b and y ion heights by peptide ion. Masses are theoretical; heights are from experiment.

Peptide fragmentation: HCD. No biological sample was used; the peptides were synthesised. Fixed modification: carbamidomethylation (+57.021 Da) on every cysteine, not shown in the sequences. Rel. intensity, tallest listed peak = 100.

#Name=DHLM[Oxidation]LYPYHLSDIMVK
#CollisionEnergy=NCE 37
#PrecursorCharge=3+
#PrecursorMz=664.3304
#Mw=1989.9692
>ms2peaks
127.05 (2) (b2++)
147.11 (66) (y1)
246.18 (21) (y2)
253.09 (100) (b2)
366.18 (27) (b3)
377.22 (13) (y3)
471.76 (7) (y8++)
490.31 (9) (y4)
513.21 (23) (b4)
593.77 (11) (b9++)
601.82 (6) (y10++)
605.33 (5) (y5)
626.30 (30) (b5)
692.36 (18) (y6)
751.34 (20) (b12++)
789.36 (26) (b6)
805.45 (17) (y7)
807.88 (5) (b13++)
942.51 (11) (y8)
1049.48 (9) (b8)
1202.62 (5) (y10)

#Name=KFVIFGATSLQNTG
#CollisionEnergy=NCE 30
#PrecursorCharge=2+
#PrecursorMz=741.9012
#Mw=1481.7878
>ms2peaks
177.09 (74) (y2)
276.17 (21) (b2)
291.13 (40) (y3)
375.24 (63) (b3)
419.19 (30) (y4)
488.32 (100) (b4)
635.39 (62) (b5)
653.86 (20) (b12++)
692.41 (24) (b6)
704.39 (25) (b13++)
763.45 (59) (b7)
864.50 (32) (b8)
951.53 (66) (b9)
1064.61 (71) (b10)
1192.67 (75) (b11)
1306.72 (24) (b12)

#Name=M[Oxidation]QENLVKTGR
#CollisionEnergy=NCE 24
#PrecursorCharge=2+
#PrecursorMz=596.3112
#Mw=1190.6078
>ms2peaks
175.12 (13) (y1)
232.14 (31) (y2)
276.10 (67) (b2)
333.19 (78) (y3)
394.24 (5) (y7++)
405.14 (46) (b3)
458.76 (13) (y8++)
461.28 (100) (y4)
519.19 (18) (b4)
522.79 (11) (y9++)
560.35 (71) (y5)
632.27 (54) (b5)
673.44 (34) (y6)
731.34 (40) (b6)
787.48 (79) (y7)
859.43 (8) (b7)
916.52 (96) (y8)
960.48 (11) (b8)
1044.58 (13) (y9)

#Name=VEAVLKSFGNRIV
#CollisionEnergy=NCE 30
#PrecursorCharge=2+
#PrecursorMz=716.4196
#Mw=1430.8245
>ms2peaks
229.12 (37) (b2)
300.16 (100) (b3)
399.22 (56) (b4)
512.31 (19) (b5)
517.31 (20) (y9++)
558.34 (34) (y5)
601.34 (23) (b11++)
602.36 (64) (y11++)
657.88 (31) (b12++)
666.89 (29) (y12++)
705.40 (21) (y6)
792.44 (92) (y7)
920.53 (77) (y8)
1033.62 (76) (y9)

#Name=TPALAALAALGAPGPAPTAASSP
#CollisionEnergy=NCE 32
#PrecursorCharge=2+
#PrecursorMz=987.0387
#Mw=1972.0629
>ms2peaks
116.07 (17) (y1)
199.11 (8) (b2)
203.10 (14) (y2)
270.14 (25) (b3)
383.23 (9) (b4)
454.27 (15) (b5)
525.30 (32) (b6)
630.31 (23) (y7)
638.39 (33) (b7)
709.42 (33) (b8)
780.46 (53) (b9)
798.40 (7) (y9)
855.42 (6) (y10)
893.55 (23) (b10)
950.57 (24) (b11)
952.47 (100) (y11)
1021.60 (27) (b12)
1023.51 (7) (y12)

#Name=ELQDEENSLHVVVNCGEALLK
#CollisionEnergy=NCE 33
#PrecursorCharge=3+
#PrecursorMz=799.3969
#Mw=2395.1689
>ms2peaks
147.11 (72) (y1)
243.13 (60) (b2)
260.20 (66) (y2)
371.19 (22) (b3)
373.28 (26) (y3)
444.32 (16) (y4)
502.27 (16) (y9++)
630.38 (29) (y6)
669.86 (42) (y12++)
726.41 (18) (y13++)
769.92 (99) (y14++)
790.41 (52) (y7)
826.94 (34) (y15++)
891.46 (60) (y16++)
904.46 (94) (y8)
955.99 (32) (y17++)
1003.52 (80) (y9)
1013.50 (100) (y18++)
1077.53 (39) (y19++)
1102.59 (100) (y10)
1201.66 (60) (y11)
1338.72 (47) (y12)

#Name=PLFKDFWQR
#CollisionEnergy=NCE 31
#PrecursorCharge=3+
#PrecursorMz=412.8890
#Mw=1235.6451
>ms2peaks
175.12 (18) (y1)
211.14 (14) (b2)
243.66 (1) (b4++)
245.13 (1) (y3++)
301.17 (5) (b5++)
303.18 (31) (y2)
318.67 (1) (y4++)
358.21 (3) (b3)
374.71 (1) (b6++)
440.23 (33) (y6++)
489.26 (47) (y3)
513.76 (24) (y7++)
570.30 (11) (y8++)
601.33 (3) (b5)
636.33 (58) (y4)
748.40 (1) (b6)
751.35 (100) (y5)
879.45 (40) (y6)
1026.52 (8) (y7)

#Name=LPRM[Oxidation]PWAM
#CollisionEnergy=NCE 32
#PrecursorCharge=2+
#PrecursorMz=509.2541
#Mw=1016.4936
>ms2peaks
150.06 (100) (y1)
211.14 (4) (b2)
221.10 (49) (y2)
257.64 (17) (b4++)
306.17 (4) (b5++)
367.25 (6) (b3)
399.21 (41) (b6++)
407.17 (3) (y3)
434.73 (25) (b7++)
452.71 (22) (y7++)
504.23 (6) (y4)
514.28 (37) (b4)
611.33 (3) (b5)
797.41 (40) (b6)
807.36 (12) (y6)
868.45 (38) (b7)
904.42 (34) (y7)

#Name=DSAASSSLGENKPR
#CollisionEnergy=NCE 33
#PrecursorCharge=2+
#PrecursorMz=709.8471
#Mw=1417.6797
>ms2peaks
175.12 (13) (y1)
203.07 (15) (b2)
272.17 (33) (y2)
274.10 (44) (b3)
345.14 (36) (b4)
400.27 (9) (y3)
432.17 (12) (b5)
450.75 (7) (y8++)
494.26 (16) (y9++)
514.31 (19) (y4)
537.78 (27) (y10++)
573.30 (29) (y11++)
643.35 (13) (y5)
652.33 (17) (y13++)
700.37 (79) (y6)
813.46 (37) (y7)
900.49 (54) (y8)
987.52 (69) (y9)
1074.55 (100) (y10)
1145.59 (35) (y11)